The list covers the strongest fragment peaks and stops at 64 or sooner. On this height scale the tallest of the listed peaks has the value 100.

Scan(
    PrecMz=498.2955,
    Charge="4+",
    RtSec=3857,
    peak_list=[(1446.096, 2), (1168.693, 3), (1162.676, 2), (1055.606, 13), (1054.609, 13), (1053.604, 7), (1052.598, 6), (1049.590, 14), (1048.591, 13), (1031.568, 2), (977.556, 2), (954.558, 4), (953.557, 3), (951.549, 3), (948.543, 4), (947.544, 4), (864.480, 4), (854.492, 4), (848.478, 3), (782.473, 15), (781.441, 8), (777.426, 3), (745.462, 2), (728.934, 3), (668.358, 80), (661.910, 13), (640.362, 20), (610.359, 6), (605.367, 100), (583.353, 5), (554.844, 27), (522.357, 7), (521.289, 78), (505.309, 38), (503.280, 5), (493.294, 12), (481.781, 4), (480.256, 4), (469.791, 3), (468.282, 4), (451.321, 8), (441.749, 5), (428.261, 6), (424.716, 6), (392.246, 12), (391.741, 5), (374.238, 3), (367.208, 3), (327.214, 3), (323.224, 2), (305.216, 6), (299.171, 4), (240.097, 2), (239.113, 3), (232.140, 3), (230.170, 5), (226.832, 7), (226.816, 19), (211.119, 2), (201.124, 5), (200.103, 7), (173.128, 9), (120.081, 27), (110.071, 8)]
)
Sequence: (+304.21)-SEFITVARPYAK(+304.21) (99%)
Modifications: a TMTpro tag on the N-terminus and a TMTpro tag on K12 | Chemical formula: C80[13C]14H150N18[15N]4O24 | Precursor mass error: -0.8 ppm | Matched intensity: 72% | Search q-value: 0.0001 | Residues the ladder does not order: P9-Y10
Interpreted peaks: y1 +K(+304.21) at 451.321 | y2 +A at 522.357 | y4 +PY at 782.473 | y4++ at 391.741 | y5++ +R at 469.791 | y6++ +A at 505.309 | y7++ +V at 554.844 | y8++ +T at 605.367 | y9++ +I at 661.910 | b1 +(+304.21)-S at 392.246 | b2 +E at 521.289 | b3 +F at 668.358 | b4 +I at 781.441 | b7 +TVA at 1052.598 | b2-H2O at 503.280 | b5-H2O at 864.480 | a2 at 493.294 | a3 at 640.362 | internal TV-CO at 173.128 | internal TV at 201.124 | internal VAR at 327.214 | internal TVAR at 428.261 | imm F at 120.081 | whole tag at 305.216 | b7 iso1 at 1053.604

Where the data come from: Peptides were produced with trypsin as the protease. The experiment used Orbitrap Fusion Lumos as its mass spectrometer.